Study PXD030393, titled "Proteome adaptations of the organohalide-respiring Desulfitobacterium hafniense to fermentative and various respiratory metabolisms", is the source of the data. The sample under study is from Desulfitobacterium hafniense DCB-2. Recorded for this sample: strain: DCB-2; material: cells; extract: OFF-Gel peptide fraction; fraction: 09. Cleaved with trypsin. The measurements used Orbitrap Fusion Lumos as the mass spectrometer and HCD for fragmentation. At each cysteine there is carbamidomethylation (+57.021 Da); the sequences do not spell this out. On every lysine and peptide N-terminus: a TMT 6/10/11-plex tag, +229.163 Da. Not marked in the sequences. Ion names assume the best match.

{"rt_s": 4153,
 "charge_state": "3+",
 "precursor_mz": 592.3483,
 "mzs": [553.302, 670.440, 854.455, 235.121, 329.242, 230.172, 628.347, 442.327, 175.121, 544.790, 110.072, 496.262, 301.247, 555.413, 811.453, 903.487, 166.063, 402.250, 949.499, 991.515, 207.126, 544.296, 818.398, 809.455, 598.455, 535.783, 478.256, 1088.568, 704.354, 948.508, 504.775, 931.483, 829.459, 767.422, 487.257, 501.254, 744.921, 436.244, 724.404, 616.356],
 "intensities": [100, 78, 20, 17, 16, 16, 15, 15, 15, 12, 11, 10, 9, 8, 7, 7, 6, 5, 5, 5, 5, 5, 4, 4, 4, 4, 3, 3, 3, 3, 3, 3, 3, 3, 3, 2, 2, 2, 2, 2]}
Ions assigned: {"110.072": "Imm-H", "175.121": "y1", "207.126": "internal PH-CO", "230.172": "whole tag", "235.121": "internal PH", "301.247": "a1", "329.242": "b1", "402.250": "y3", "436.244": "y7++", "442.327": "b2", "478.256": "internal PHSR", "496.262": "y8-NH3++", "504.775": "y8++", "544.296": "y9-H2O++", "544.790": "y9-NH3++", "553.302": "y9++", "555.413": "b3", "628.347": "y5", "670.440": "b4", "704.354": "internal PHSRPE", "767.422": "y6-NH3", "854.455": "y7-NH3", "991.515": "y8-NH3", "1088.568": "y9-NH3"}
Peptide candidates:
1) VLLDPHSRPENLR	99%
Modifications: only the fixed ones; Theoretical neutral mass: 1774.0053 Da; Mass error: +10.0 ppm; Explained intensity: 86%; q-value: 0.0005; Species: Desulfitobacterium hafniense